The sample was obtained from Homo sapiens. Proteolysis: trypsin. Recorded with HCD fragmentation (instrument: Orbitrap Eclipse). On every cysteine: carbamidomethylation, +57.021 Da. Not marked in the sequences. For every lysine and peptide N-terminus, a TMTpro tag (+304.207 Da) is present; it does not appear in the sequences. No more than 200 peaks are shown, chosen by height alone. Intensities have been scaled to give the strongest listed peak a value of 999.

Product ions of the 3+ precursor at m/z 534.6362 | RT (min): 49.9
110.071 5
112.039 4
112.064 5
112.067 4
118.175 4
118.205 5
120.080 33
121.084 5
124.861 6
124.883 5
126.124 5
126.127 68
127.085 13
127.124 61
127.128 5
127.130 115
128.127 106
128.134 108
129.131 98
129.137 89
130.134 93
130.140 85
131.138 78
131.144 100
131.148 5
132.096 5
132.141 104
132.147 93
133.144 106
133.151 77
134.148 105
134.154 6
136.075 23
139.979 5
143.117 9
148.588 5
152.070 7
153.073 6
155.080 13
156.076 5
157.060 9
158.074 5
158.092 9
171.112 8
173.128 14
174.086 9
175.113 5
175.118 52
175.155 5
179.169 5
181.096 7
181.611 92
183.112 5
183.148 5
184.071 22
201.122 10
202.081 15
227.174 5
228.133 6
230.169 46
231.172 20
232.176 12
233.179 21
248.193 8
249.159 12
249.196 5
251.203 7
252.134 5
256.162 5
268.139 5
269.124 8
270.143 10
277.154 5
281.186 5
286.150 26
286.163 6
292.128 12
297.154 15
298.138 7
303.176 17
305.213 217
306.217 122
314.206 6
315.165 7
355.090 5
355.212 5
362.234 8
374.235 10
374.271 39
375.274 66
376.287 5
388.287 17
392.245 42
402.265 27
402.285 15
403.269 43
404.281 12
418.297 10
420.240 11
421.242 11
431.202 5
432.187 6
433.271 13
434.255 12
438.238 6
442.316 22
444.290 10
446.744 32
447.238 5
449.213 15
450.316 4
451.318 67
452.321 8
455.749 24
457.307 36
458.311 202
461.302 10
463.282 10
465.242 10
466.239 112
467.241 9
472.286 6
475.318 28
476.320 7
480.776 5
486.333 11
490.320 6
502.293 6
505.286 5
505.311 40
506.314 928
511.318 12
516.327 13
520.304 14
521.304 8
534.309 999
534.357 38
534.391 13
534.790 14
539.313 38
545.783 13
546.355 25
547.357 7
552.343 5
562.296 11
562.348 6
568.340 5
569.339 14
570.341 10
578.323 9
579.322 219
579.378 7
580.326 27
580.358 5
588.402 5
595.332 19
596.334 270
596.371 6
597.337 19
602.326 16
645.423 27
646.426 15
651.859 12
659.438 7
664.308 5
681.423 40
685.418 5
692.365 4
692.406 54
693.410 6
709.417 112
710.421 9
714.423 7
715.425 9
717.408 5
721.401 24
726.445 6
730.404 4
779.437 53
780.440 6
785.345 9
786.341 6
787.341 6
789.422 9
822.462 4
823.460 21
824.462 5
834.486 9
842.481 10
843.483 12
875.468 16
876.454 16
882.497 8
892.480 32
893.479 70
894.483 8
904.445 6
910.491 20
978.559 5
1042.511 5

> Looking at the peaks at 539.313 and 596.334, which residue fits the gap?
Subtraction gives 57.021, which matches the residue mass of glycine (G) (57.021).

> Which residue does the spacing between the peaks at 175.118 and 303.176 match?
It works out to 128.058, which fits glutamine (Q) (residue mass 128.059).

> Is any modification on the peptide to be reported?
No, none.

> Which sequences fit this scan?
SFGINSILYQR [99%]

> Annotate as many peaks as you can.
b(3) 596.334, y(4) 579.322, cleaved tag 305.213, reporter ion 127.130, b(4) 709.417, y(3) 466.239, reporter ion 128.134, reporter ion 133.144, reporter ion 128.127, reporter ion 134.148, reporter ion 132.141, reporter ion 131.144, reporter ion 129.131, reporter ion 132.147, reporter ion 130.134, reporter ion 129.137, reporter ion 130.140, reporter ion 131.138, reporter ion 133.151, y(7) 893.479, reporter ion 126.127, reporter ion 127.124, y(5) 692.406, y(6) 779.437, y(1) 175.118, b(1) 392.245, a(4) 681.423, b(2) 539.313, F immonium 120.080, b(6)-H2O 892.480, y(4) iso1 580.326, y(2)-NH3 286.150, Y immonium 136.075, b(5) 823.460, b(6) 910.491, b(3) iso1 597.337, y(2) 303.176, y(7)-NH3 876.454, y(7)-H2O 875.468, y(3)-NH3 449.213, int INS-H2O 297.154, a(2) 511.318, y(4)-NH3 562.296, y(3) iso1 467.241, b(4) iso1 710.421, b(3)-H2O 578.323, y(1)-NH3 158.092, a(6) 882.497, y(7) iso1 894.483, int INS 315.165, y(6) iso1 780.440, y(7)-H2O^2 438.238, y(5) iso1 693.410, reporter ion 134.154, int SIL 314.206, reporter ion 127.128, a(3) 568.340, reporter ion 126.124, F immonium iso1 121.084, b(5) iso1 824.462, reporter ion 131.148

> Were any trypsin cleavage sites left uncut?
There are none.

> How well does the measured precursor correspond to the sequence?
Computed m/z 534.6372, giving -1.9 ppm error.